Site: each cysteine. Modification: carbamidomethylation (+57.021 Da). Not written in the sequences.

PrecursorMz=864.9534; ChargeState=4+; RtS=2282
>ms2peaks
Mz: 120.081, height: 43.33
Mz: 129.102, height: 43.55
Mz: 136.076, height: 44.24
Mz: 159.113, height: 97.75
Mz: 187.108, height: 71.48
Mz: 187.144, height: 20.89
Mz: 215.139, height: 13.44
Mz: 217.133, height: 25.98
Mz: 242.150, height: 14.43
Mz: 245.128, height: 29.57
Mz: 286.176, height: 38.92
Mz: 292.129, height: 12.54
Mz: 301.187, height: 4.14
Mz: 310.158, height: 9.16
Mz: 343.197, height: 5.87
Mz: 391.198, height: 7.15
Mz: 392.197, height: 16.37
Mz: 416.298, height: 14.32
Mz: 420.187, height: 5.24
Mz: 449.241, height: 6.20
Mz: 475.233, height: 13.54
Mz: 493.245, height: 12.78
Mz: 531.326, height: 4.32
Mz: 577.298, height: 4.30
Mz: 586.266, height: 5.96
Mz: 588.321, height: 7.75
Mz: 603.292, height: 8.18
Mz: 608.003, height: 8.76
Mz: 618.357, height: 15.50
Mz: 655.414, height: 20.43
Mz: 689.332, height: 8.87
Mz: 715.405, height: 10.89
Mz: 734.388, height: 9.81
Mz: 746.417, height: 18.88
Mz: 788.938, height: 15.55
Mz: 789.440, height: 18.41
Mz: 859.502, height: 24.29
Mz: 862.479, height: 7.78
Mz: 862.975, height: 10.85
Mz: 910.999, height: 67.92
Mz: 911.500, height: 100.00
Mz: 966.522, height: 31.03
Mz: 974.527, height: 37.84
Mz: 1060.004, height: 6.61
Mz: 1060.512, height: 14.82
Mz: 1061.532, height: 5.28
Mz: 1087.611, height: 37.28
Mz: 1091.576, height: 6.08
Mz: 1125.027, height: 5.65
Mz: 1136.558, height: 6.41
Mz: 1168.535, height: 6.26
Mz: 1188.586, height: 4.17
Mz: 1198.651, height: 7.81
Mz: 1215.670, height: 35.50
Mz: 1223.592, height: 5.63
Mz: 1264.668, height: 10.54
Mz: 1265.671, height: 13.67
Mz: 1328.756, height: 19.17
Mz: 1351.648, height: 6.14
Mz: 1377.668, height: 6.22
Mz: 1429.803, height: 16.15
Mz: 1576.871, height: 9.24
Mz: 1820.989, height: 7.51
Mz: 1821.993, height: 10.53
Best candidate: SVVYQQSSKESATLQPFFTLQLDIQSDKIR, 0.99
Elemental formula: C154H246N40O50; Monoisotopic mass: 3455.7936 Da; Intensity explained: 84%; Source protein: Ubiquitin carboxyl-terminal hydrolase 10 (USP10, Q14694); Residues the ladder does not order: S1-V2, Q6-E10, A12-Q15, K28-R30
Ion assignments: 416.298 -> y3, 531.326 -> y4, 618.357 -> y5, 746.417 -> y6, 859.502 -> y7, 974.527 -> y8, 1087.611 -> y9, 1215.670 -> y10, 1328.756 -> y11, 1429.803 -> y12, 715.405 -> y12++, 1576.871 -> y13, 788.938 -> y13++, 862.479 -> y14++, 1820.989 -> y15, 910.999 -> y15++, 187.108 -> b2, 286.176 -> b3, 449.241 -> b4, 577.298 -> b5, 1136.558 -> b10, 1223.592 -> b11, 1198.651 -> y10-NH3, 966.522 -> y16-NH3++, 603.292 -> b11-H2O++, 1377.668 -> b13-H2O, 689.332 -> b13-H2O++, 159.113 -> a2, 187.144 -> internal TL-CO, 215.139 -> internal TL, 217.133 -> internal PF-CO, 242.150 -> internal LQ, 245.128 -> internal PF, 292.129 -> internal YQ, 343.197 -> internal TLQ, 391.198 -> internal VYQ, 392.197 -> internal PFF, 420.187 -> internal YQQ, 493.245 -> internal PFFT, 734.388 -> internal PFFTLQ, 120.081 -> F immonium, 136.076 -> Y immonium, 789.440 -> y13++ isotope, 862.975 -> y14++ isotope, 911.500 -> y15++ isotope, 1821.993 -> y15 isotope

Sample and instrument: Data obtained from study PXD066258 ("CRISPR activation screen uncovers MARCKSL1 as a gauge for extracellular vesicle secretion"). Sample origin: Homo sapiens. The peptides result from digestion with trypsin. The method of fragmentation was HCD.